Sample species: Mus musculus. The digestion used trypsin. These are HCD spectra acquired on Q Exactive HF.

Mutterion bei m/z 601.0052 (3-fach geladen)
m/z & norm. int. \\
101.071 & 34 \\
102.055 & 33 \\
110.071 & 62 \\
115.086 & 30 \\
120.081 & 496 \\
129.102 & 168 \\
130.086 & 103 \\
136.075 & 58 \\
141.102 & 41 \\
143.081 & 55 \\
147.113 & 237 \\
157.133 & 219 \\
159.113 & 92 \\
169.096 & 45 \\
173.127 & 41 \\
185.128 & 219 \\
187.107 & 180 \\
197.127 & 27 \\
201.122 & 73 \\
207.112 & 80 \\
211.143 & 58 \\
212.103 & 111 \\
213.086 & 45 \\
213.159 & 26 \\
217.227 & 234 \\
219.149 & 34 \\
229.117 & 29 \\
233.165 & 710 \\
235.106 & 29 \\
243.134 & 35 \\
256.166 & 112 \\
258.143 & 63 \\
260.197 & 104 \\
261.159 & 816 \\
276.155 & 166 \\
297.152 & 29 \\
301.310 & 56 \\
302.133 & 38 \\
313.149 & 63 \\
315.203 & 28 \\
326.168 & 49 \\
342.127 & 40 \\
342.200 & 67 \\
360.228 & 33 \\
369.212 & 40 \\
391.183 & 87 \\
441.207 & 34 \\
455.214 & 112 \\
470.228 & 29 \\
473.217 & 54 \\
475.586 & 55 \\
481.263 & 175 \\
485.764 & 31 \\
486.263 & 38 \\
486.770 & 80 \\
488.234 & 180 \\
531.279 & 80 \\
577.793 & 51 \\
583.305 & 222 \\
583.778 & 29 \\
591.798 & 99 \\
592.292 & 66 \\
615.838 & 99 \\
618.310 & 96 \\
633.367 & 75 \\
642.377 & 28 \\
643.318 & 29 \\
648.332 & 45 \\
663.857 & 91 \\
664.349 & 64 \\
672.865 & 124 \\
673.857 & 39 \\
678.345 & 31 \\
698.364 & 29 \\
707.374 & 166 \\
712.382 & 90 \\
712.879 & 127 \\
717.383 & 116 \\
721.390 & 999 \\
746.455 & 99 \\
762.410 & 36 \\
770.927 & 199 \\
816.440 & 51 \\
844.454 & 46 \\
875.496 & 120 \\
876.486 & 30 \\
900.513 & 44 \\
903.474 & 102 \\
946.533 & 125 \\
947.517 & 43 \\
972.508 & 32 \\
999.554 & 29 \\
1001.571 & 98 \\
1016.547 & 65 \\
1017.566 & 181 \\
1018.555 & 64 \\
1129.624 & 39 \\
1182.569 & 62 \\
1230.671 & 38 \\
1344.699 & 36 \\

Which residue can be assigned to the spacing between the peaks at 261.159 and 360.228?
The spacing comes out at 99.069. That corresponds to valine (V), residue mass 99.068.

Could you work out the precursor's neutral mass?
M = (m/z − 1.00728) × 3 = 1799.994 Da.

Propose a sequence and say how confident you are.
LFVPNTQTGQREGLIK
Estimated probability: 0.99
Other contenders: none

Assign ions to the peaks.
721.390 → y13++
261.159 → b2+
233.165 → a2+
120.081 → Imm-F
147.113 → y1+
770.927 → y14++
481.263 → y13+++
129.102 → y1-H2O+
712.879 → y13-NH3++
672.865 → y12++
212.103 → internal PN
260.197 → y2+
130.086 → y1-NH3+
615.838 → y11++
1001.571 → y9+
663.857 → y12-H2O++
712.382 → y13-H2O++
664.349 → y12-NH3++
313.149 → internal PNT
844.454 → y15++
900.513 → y8+
1129.624 → y10+
1230.671 → y11+
762.410 → b14-H2O++
1344.699 → y12+
441.207 → internal PNTQ
101.071 → Imm-Q
102.055 → Imm-E
360.228 → b3+
197.127 → internal VP